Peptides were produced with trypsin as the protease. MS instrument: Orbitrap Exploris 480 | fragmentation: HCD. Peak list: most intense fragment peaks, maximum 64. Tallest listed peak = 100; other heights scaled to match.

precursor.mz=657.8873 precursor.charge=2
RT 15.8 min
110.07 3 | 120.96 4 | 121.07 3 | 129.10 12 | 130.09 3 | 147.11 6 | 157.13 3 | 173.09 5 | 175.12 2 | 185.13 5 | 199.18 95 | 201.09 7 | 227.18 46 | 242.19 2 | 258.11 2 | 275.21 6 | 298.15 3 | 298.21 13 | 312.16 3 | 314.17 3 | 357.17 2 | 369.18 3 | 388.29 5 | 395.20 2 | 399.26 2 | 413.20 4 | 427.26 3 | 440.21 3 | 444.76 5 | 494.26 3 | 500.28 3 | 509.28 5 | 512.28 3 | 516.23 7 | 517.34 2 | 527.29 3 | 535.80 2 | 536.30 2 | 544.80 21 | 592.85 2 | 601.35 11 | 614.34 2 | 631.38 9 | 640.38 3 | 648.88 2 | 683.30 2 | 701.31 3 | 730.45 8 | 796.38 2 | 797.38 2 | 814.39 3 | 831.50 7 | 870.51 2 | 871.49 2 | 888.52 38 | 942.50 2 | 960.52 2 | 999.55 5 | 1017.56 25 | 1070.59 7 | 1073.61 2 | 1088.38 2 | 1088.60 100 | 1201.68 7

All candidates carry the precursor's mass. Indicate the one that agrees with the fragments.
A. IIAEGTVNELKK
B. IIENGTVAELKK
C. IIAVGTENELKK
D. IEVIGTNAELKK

Choose A, IIAEGTVNELKK.

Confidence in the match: firm
Assignments: 1088.60 -> y10+, 199.18 -> a2+, 227.18 -> b2+, 888.52 -> y8+, 1017.56 -> y9+, 544.80 -> y10++, 298.21 -> b3+, 129.10 -> y1-H2O+, 601.35 -> y11++, 631.38 -> y5+, 730.45 -> y6+, 1070.59 -> y10-H2O+, 1201.68 -> y11+, 831.50 -> y7+, 201.09 -> internal AE, 147.11 -> y1+, 275.21 -> y2+, 185.13 -> internal IA, 509.28 -> y9++, 999.55 -> y9-H2O+, 173.09 -> internal AE-CO, 388.29 -> y3+, 444.76 -> y8++, 500.28 -> y9-H2O++, 427.26 -> b4+, 314.17 -> internal IAE, 157.13 -> internal IA-CO, 130.09 -> y1-NH3+, 517.34 -> y4+, 870.51 -> y8-H2O+, 871.49 -> y8-NH3+, 648.88 -> precursor-H2O++, 536.30 -> y10-H2O++ 13C, 399.26 -> a4+, 258.11 -> internal AEG, 535.80 -> y10-H2O++, 242.19 -> internal LK